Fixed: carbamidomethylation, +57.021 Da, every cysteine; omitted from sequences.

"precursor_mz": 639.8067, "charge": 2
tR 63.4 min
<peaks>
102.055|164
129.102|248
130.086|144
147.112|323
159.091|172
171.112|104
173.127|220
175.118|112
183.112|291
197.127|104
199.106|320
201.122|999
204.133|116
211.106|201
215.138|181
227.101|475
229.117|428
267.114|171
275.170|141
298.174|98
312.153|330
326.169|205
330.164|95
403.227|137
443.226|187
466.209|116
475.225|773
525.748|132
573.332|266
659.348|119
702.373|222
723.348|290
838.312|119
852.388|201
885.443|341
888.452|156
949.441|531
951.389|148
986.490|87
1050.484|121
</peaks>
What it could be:
* EVTPEAM[Oxidation]QMVK (0.60)
* EVTPEAMQM[Oxidation]VK (0.40)
The doubt is over which residue is modified.
Source protein: PurE domain-containing protein (PAICS, A0A671TYT7) | Protein's organism: Sparus aurata | Neutral mass: 1277.599 Da
Fragment annotation, taking the likeliest candidate:
| m/z | ion |
|---|---|
| 102.055 | a1 |
| 129.102 | y1-H2O |
| 130.086 | y1-NH3 |
| 147.112 | y1 |
| 171.112 | internal TP-CO |
| 199.106 | internal TP |
| 201.122 | a2 |
| 211.106 | b2-H2O |
| 227.101 | internal PE |
| 229.117 | b2 |
| 298.174 | internal VTP |
| 312.153 | b3-H2O |
| 330.164 | b3 |
| 443.226 | y8-CH4SO++ |
| 475.225 | y8++ |
| 525.748 | y9++ |
| 659.348 | y6-CH4SO |
| 723.348 | y6 |
| 852.388 | y7 |
| 885.443 | y8-CH4SO |
| 949.441 | y8 |
| 986.490 | y9-CH4SO |
| 1050.484 | y9 |

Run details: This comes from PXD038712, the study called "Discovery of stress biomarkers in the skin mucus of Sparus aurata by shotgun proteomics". The sample analysed here came from Sparus aurata. Sample conditions: material: skin mucus; treatment: hypoxia. The proteins underwent trypsin digestion. Measured on Q Exactive.